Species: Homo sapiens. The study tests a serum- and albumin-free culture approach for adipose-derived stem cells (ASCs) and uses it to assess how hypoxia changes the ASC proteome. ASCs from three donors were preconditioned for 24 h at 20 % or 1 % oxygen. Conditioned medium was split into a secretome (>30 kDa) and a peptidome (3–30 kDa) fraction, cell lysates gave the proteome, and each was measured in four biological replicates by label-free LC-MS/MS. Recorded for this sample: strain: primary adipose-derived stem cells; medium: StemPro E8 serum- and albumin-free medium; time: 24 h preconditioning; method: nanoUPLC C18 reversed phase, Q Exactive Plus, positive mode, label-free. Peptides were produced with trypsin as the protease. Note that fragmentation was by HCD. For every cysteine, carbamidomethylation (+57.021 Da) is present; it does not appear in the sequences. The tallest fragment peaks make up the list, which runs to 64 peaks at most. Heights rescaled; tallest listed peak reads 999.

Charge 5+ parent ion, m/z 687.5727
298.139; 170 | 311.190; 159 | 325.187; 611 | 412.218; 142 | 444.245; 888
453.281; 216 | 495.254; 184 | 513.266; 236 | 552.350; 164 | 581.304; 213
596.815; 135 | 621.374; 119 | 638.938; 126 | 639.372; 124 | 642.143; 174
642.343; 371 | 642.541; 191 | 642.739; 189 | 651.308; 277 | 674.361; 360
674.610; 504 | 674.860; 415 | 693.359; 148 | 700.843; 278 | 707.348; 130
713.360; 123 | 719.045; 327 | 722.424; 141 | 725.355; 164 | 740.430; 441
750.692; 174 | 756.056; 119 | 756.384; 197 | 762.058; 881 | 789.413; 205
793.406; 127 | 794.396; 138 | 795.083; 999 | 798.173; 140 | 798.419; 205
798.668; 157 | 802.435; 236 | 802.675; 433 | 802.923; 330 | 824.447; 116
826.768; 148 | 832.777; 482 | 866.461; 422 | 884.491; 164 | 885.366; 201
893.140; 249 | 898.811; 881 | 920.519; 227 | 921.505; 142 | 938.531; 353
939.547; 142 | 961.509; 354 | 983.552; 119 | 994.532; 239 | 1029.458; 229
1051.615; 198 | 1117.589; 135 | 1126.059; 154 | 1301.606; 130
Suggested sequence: KVPQVSTPTLVEVSRNLGKVGSKCCKHPEAK
Chance of being right: 99%
Not ruled out: n/a
Mods: only the fixed ones
Precursor error: -1.8 ppm
Matched intensity: 66%
Bonds covered: 15 of 30
Measured neutral mass: 3432.827 Da
Order not shown by the fragments: K1-V2, P3-Q4, S6-T7, V13-L17, G18-K19, G21-K23, C24-K26, P28-K31
Labelled peaks:
298.14  PEA internal
311.19  b6-H2O(2+)
325.19  VPQ internal
412.22  PQVS internal
444.25  y4
453.28  b4
513.27  PQVST internal
552.35  b5
581.30  y5
621.37  b6-H2O
639.37  PTLVEV internal
642.14  y29(5+)
642.34  y29(5+) 13C
642.54  y29(5+) 13C2
642.74  y29(5+) 13C3
651.31  y11(2+)
700.84  y12(2+)
719.05  y19(3+)
722.42  b7-H2O
740.43  b7
756.38  y13-NH3(2+)
762.06  y20(3+)
793.41  y14(2+)
795.08  y21(3+)
832.78  y22(3+)
866.46  y23(3+)
898.81  y24(3+)
920.52  b9-H2O
921.51  b9-NH3
938.53  b9
961.51  y26(3+)
994.53  y27(3+)
1029.46  y8
1051.62  b10
1301.61  y11